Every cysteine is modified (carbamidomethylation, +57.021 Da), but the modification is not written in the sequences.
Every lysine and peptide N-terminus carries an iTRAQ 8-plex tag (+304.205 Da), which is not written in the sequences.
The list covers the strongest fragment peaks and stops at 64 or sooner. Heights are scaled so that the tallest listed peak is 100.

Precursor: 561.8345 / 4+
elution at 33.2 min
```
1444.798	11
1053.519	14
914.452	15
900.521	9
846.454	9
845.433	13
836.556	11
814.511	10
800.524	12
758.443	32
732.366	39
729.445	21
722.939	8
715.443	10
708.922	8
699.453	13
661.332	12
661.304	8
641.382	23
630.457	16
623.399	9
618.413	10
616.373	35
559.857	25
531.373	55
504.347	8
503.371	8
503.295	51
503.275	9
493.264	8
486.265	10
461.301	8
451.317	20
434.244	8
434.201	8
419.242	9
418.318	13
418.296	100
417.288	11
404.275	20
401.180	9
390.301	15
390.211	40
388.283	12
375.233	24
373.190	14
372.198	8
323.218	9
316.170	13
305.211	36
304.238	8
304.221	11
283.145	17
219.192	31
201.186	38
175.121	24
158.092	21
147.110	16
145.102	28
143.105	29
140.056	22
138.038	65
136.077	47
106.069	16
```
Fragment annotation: 175.121 = y1, 390.211 = y4, 503.295 = y5, 616.373 = y6, 404.275 = b1, 559.857 = b5^2, 641.382 = b6^2, 758.443 = b8^2, 158.092 = y1-17, 372.198 = y4-18, 373.190 = y4-17, 486.265 = y5-17, 715.443 = int KPGQ, 136.077 = Imm-Y, 305.211 = cleaved tag
Ranking:
#1 VKPGQYYALILGASR	very strong, 99%
Chemical formula: C90[13C]14H170N26[15N]2O26 | Precursor mass error: -7.2 ppm | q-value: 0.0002 | Precursor neutral mass: 2243.309 Da | Stretches of unproven order: K2-Q5, Y7-A8, G12-S14

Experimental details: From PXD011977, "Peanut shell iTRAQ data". The material is from Arachis hypogaea. Recorded for this sample: run type: fraction series; material: shell; extract: high-pH reversed-phase peptide fraction; itraq channels: mixed treatment conditions. Proteolytic enzyme: trypsin. MS instrument: TripleTOF 5600.